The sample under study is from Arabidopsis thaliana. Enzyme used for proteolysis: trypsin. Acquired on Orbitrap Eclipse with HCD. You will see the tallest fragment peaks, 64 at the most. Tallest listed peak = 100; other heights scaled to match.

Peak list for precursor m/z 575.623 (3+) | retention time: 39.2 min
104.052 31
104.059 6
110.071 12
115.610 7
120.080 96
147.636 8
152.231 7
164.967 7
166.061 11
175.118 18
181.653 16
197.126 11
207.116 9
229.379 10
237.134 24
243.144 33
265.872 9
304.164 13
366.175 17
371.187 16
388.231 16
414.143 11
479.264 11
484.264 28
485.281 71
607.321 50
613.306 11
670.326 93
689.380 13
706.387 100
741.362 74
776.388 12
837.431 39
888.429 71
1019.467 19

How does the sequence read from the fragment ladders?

The neutral mass calculated from the precursor m/z 575.623 and charge 3+ is 1723.847 Da.

Starting from water plus a proton (19.018), the y series reads from the C-terminus:
y1 175.118: +156.100 = R
y? 484.264: +309.146 = an unresolved gap
y? 613.306: +129.042 = E
y? 670.326: +57.020 = G
y? 741.362: +71.036 = A
y? 888.429: +147.067 = F
y? 1019.467: +131.038 = M
Whole peptide (MH+) minus the last y ion: 705.39 = an unresolved gap

b ions in order from the N-terminus, measured from a proton (1.007):
b2 237.134: +236.127 = a gap consistent with H + V
b3 366.175: +129.041 = E
b4 479.264: +113.089 = L/I
b5 607.321: +128.057 = Q
b6 706.387: +99.066 = V
b7 837.431: +131.044 = M

Sequence with mass gaps: [236.127 Da]ELQVMFAGE[309.146 Da]R. L = Leu or Ile.

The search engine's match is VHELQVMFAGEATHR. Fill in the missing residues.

236.127 Da is VH, whose residues add up to 236.127.
309.146 Da is ATH, whose residues add up to 309.144.
The whole peptide comes to 1723.846 Da, against 1723.847 measured.

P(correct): 0.99
Annotated peaks: 104.052 imm. M, 110.071 imm. H, 120.080 imm. F, 175.118 y1, 207.116 y3^2, 237.134 b2, 304.164 b5^2, 366.175 b3, 371.187 y7^2, 479.264 b4, 484.264 y4, 607.321 b5, 613.306 y5, 670.326 y6, 706.387 b6, 741.362 y7, 837.431 b7, 888.429 y8, 1019.467 y9